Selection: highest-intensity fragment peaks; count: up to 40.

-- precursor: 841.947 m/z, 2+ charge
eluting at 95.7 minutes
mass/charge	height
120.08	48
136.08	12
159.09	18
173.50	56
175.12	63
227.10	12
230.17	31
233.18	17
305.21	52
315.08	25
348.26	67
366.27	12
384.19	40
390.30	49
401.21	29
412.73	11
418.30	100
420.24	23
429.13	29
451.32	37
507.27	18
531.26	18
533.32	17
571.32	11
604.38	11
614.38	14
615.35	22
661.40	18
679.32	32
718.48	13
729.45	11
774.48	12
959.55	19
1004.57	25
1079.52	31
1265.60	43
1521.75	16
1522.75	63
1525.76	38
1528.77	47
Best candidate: [+304.2071]-LWGLTEMFPER
Confidence: 0.99
Modified residues: a TMTpro tag on the N-terminus
Chemical formula: C72[13C]7H120N16[15N]2O20S
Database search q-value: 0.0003
From protein: Mitochondrial import receptor subunit TOM22 homolog (Tomm22, Q75Q41)
Location: 48-58
Species: Rattus norvegicus
Residues the ladder does not order: T5-E6, M7-F8, P9-E10
Assigned peaks: 120.08 immonium F; 159.09 immonium W; 175.12 y1; 227.10 PE internal; 305.21 whole tag; 384.19 y3-NH3; 390.30 a1; 401.21 y3; 418.30 b1; 531.26 y4-NH3; 604.38 b2; 661.40 b3; 679.32 y5; 774.48 b4; 1004.57 b6; 1079.52 y9; 1265.60 y10

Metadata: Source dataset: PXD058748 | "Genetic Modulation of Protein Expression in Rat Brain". The sample derives from Rattus norvegicus. Proteolytic enzyme: trypsin. Precursors were fragmented using HCD; instrument: Orbitrap Fusion.